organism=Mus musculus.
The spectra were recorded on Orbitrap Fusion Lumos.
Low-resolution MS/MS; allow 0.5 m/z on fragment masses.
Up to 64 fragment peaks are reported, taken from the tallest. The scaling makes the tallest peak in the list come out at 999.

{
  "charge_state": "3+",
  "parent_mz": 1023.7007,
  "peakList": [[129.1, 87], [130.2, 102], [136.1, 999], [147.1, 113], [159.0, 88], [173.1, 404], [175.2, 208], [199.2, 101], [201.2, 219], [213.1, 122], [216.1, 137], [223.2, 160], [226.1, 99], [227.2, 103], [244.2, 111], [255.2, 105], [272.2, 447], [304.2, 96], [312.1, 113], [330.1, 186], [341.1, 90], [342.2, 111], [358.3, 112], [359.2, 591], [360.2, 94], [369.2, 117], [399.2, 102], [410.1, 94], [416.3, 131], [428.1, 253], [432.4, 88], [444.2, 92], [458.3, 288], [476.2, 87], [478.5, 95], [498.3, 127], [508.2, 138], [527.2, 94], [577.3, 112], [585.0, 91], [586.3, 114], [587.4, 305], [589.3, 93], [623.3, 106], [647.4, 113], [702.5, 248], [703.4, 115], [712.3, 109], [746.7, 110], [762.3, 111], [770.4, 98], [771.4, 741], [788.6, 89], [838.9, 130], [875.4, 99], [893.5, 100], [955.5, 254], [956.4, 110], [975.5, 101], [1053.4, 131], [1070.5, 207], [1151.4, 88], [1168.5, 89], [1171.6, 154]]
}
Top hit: none found